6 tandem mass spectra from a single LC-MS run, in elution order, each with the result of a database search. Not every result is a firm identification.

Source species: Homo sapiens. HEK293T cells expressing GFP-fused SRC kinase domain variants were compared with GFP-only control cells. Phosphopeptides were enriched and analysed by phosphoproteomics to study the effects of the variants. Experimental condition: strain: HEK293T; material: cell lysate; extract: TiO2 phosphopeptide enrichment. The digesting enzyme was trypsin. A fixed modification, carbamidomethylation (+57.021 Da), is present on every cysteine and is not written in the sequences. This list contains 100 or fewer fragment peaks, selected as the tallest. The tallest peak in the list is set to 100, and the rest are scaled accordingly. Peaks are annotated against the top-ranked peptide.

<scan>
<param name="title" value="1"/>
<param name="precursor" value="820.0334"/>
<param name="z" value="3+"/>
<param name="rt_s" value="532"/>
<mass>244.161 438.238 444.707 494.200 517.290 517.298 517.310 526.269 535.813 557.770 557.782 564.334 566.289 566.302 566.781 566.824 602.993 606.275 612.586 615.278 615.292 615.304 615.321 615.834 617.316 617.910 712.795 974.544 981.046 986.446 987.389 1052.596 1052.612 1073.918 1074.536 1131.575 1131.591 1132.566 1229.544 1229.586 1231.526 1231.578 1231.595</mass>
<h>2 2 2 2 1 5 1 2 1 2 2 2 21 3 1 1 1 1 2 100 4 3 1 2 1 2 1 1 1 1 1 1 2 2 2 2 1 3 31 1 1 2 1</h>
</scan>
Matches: none found
Observed mass: 2457.078 Da

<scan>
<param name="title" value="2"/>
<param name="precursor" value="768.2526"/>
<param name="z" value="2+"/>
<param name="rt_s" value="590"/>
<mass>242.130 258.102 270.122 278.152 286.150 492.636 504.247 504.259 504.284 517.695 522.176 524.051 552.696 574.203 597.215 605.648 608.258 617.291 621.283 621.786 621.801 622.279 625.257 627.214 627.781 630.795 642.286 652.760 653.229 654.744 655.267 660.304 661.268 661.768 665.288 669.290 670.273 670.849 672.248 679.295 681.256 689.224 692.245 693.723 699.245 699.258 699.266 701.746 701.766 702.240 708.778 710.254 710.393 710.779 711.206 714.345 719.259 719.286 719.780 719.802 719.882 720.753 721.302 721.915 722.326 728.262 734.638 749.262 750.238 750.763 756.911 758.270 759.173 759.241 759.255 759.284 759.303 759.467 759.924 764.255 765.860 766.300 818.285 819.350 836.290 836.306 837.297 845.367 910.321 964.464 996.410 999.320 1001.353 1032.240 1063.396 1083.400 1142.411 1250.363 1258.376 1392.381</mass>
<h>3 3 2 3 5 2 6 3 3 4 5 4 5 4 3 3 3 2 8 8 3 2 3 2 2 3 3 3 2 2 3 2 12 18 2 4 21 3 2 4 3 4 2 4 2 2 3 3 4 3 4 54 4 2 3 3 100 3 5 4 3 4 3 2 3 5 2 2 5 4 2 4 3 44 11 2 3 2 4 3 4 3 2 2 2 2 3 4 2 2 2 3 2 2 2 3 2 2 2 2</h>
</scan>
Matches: unassigned
Observed mass: 1534.491 Da

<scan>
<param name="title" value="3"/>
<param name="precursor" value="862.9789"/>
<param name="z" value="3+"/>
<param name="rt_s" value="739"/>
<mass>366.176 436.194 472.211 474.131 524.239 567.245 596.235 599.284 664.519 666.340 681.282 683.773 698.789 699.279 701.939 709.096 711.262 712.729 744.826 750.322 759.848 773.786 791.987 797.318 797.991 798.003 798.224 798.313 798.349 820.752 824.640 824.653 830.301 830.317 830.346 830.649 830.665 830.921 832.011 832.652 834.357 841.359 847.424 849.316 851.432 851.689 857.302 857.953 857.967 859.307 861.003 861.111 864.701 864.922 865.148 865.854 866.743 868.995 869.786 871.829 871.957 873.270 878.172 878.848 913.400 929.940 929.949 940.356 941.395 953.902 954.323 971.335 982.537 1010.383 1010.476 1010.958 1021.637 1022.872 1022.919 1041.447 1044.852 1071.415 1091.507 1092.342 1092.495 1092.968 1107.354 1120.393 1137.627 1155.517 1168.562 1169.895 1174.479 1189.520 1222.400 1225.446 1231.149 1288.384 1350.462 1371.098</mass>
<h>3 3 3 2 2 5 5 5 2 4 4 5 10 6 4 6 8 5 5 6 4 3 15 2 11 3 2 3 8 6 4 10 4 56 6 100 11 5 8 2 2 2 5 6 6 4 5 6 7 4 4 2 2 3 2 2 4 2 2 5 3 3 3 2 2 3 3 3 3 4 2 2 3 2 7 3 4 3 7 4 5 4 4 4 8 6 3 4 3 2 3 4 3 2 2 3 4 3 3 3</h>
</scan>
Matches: unassigned
Observed mass: 2585.915 Da

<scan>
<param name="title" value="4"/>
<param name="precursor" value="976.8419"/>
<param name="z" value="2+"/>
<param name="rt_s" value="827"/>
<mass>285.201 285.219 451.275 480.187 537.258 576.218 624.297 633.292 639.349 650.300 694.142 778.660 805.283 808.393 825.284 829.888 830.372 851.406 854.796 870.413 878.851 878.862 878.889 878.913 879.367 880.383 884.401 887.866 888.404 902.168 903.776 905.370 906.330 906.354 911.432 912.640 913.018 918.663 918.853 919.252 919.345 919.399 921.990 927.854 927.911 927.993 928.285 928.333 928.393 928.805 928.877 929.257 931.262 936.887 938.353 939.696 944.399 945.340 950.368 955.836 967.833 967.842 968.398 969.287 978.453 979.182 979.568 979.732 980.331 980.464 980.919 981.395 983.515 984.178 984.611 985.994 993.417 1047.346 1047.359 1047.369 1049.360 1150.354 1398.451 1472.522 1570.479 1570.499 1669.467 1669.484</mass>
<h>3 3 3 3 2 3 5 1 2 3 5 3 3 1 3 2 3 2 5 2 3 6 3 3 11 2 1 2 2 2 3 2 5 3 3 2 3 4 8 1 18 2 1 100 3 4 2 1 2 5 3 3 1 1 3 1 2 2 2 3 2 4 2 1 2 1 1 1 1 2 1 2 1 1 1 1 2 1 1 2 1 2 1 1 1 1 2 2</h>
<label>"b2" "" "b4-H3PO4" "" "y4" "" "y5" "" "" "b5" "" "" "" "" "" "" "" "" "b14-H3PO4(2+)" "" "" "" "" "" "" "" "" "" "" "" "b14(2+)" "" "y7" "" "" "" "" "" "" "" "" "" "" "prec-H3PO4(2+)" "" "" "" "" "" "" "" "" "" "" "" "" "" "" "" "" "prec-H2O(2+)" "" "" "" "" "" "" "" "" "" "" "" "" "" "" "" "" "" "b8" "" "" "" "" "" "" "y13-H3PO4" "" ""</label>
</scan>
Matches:
1) RKPS(ph)TS(ph)DDS(ph)DSNFEK: 0.55
2) RKPST(ph)S(ph)DDS(ph)DSNFEK: 0.10
Observed mass: 1951.669 Da

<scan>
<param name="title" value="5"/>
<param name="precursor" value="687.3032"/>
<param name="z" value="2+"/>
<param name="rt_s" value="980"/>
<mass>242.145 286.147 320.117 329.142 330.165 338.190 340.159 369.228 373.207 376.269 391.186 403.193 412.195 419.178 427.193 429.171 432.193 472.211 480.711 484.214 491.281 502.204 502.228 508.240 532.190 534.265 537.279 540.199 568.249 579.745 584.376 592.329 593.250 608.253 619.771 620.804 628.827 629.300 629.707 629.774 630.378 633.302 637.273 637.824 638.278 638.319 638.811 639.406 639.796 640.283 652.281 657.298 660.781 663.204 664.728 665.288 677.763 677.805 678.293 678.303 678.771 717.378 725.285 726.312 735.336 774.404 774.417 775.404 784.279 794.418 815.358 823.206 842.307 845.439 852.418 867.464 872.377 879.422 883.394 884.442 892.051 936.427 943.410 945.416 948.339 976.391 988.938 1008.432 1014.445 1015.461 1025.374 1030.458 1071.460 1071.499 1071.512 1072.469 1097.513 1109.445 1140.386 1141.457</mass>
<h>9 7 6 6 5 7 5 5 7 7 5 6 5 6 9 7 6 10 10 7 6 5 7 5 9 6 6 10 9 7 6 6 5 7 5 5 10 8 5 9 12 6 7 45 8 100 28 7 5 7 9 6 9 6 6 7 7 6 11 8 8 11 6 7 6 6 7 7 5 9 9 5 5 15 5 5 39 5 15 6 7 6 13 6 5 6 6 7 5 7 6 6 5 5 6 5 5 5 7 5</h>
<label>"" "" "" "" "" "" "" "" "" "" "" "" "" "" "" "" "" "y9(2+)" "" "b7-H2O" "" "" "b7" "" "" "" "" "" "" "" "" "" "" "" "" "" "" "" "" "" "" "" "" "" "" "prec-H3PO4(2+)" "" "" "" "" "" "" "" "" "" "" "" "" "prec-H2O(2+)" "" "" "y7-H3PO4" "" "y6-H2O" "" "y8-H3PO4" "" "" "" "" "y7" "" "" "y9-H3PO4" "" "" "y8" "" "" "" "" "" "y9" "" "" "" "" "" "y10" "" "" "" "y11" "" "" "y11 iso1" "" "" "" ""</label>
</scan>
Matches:
1) GSGTGAAGAS(ph)DTTIK: 0.35
2) GSGTGAAGASDTT(ph)IK: 0.25
3) GSGTGAAGASDT(ph)TIK: 0.25
Observed mass: 1372.592 Da

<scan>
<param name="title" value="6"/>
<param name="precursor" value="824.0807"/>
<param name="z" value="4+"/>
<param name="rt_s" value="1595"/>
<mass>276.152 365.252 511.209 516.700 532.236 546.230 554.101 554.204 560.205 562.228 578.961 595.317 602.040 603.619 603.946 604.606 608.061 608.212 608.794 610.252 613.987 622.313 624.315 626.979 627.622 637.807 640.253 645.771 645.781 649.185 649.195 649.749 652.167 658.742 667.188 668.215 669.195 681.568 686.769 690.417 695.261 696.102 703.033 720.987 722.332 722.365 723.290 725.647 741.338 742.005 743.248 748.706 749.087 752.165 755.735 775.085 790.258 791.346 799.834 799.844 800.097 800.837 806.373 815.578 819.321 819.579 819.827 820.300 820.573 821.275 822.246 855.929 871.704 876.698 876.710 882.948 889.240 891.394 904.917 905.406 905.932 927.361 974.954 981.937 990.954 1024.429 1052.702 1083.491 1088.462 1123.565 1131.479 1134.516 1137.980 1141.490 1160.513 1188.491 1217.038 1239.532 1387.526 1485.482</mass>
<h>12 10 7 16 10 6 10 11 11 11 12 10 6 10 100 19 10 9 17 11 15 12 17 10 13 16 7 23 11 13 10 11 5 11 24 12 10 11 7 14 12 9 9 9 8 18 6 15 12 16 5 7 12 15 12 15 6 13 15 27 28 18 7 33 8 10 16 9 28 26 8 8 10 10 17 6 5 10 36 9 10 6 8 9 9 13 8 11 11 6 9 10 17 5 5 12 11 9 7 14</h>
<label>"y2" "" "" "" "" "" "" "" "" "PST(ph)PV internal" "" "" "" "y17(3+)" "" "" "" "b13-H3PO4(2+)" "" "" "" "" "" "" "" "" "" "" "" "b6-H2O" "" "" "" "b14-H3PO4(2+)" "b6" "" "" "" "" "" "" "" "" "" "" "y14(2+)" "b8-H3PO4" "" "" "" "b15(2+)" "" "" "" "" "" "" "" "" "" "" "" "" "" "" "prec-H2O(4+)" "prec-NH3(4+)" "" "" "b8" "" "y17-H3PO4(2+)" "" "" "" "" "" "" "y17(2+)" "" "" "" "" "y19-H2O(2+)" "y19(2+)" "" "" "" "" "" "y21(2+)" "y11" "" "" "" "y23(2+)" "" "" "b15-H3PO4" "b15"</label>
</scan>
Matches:
1) S(ph)HMSGSPGPGGS(ph)NTAPST(ph)PVIGGSDKPGMEEK: 0.20
2) SHMSGS(ph)PGPGGS(ph)NTAPST(ph)PVIGGSDKPGMEEK: 0.15
3) SHMS(ph)GSPGPGGS(ph)NTAPST(ph)PVIGGSDKPGMEEK: 0.15
4) S(ph)HMSGSPGPGGS(ph)NTAPS(ph)TPVIGGSDKPGMEEK: 0.05
Observed mass: 3292.294 Da